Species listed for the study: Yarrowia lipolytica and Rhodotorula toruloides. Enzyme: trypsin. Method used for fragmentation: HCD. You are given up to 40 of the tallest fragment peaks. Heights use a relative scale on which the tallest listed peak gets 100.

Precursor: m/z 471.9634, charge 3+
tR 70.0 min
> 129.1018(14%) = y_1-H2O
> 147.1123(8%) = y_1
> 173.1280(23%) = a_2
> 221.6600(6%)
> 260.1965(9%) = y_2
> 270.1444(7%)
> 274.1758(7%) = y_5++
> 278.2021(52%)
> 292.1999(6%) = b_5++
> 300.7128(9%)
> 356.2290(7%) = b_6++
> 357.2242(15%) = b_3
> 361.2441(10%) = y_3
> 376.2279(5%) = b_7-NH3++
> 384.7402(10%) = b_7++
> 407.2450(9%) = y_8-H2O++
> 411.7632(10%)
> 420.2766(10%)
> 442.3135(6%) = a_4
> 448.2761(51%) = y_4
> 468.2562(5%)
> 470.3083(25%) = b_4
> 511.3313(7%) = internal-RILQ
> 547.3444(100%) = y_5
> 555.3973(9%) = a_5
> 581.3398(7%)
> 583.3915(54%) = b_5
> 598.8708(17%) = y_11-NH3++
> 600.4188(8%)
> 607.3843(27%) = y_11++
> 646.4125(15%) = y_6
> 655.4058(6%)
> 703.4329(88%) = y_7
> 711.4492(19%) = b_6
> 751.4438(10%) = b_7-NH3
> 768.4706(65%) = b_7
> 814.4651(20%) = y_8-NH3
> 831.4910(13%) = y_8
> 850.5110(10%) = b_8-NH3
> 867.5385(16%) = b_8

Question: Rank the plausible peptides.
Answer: SLRILQGVVSTLK
Estimated probability: 99%

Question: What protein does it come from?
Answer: argininosuccinate lyase (Rt10032_c02g1096, A0A511K9S5, Rhodotorula toruloides), residues 346 to 358; number of other genes with the same peptide: 2.

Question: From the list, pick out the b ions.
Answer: b3, b4, b5, b6, b7 and b8.